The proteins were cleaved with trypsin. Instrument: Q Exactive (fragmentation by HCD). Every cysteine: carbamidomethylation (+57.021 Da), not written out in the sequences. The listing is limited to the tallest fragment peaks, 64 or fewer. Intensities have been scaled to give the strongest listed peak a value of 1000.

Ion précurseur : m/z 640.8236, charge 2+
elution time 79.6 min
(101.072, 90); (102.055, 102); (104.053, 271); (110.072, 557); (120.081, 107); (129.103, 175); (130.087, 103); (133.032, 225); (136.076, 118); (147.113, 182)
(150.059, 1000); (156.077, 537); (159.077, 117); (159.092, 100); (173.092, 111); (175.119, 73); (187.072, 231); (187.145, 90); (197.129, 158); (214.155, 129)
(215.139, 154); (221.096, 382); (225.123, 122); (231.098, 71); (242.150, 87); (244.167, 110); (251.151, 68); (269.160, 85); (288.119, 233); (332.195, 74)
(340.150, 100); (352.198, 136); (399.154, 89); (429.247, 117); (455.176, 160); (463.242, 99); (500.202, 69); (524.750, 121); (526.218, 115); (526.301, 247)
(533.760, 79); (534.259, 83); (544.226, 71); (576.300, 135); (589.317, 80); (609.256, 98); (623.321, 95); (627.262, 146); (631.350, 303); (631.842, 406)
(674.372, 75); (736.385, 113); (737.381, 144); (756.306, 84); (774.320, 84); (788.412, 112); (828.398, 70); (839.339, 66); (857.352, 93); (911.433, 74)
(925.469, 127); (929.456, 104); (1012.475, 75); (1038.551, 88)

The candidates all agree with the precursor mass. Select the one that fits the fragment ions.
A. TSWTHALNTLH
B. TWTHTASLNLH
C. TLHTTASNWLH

TLHTTASNWLH, choice C. Count the b and y ions that match: 4 for A, 3 for B and 8 for C.

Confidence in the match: 99%
Peak identities: 156.077 -> y1, 269.160 -> y2, 828.398 -> y7, 929.456 -> y8, 533.760 -> y9^2+, 215.139 -> b2, 352.198 -> b3, 1012.475 -> b9, 251.151 -> y2-H2O, 911.433 -> y8-H2O, 524.750 -> y9-H2O^2+, 197.129 -> b2-H2O, 187.145 -> a2, 110.072 -> H immonium, 159.092 -> W immonium, 534.259 -> y9^2+ M+1